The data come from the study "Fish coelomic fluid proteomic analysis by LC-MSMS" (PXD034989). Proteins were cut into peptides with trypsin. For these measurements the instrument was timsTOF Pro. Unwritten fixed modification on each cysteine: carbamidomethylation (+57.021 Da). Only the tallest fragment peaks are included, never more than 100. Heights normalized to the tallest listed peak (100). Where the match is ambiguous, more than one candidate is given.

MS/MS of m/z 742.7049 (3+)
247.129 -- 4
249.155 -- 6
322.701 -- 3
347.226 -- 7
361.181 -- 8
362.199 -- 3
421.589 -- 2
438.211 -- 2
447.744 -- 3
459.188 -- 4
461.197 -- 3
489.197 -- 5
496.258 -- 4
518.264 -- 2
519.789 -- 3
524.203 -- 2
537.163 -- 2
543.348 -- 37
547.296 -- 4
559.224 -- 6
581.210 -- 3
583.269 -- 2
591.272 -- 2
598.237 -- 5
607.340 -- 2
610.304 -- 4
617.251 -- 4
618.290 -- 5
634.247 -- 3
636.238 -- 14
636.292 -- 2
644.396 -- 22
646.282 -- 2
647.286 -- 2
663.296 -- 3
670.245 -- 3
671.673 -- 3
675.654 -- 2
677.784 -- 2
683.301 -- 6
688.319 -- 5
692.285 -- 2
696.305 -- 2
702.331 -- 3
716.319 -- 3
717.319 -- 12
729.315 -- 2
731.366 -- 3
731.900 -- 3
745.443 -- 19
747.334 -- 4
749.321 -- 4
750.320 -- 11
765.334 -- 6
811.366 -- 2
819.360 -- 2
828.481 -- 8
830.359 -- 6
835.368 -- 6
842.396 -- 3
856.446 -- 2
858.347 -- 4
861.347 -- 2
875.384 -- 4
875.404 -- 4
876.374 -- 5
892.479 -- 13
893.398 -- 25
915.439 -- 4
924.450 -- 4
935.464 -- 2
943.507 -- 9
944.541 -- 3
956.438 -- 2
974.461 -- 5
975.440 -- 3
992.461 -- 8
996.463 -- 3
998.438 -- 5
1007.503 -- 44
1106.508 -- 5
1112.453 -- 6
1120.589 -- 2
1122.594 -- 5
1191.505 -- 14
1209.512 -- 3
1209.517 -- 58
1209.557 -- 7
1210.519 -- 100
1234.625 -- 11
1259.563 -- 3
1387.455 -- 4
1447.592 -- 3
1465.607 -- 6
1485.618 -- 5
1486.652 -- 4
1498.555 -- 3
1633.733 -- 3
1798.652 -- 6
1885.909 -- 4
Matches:
1. YITGSNEAGVNIDM(+15.99)TTPVTVK, 99%
Modified residues: oxidation on M14
Molecular formula: C95H156N24O35S
Calculated mass: 2225.0886 Da
Error: +1.9 ppm
Explained intensity: 35%
Cleavages seen: 11 of 20
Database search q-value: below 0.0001
Fragment matches: y3 = 347.226 | y5 = 543.348 | y6 = 644.396 | y6(2+) = 322.701 | y7 = 745.443 | y8 = 892.479 | y9 = 1007.503 | y10 = 1120.589 | y11 = 1234.625 | b6 = 636.292 | b7 = 765.334 | b9 = 893.398 | b10 = 992.461 | b11 = 1106.508 | y8-CH4SO = 828.481 | y9-CH4SO = 943.507 | b6-H2O = 618.290 | b7-H2O = 747.334 | b9-H2O = 875.384 | b9-NH3 = 876.374 | b10-H2O = 974.461 | b10-NH3 = 975.440 | a2 = 249.155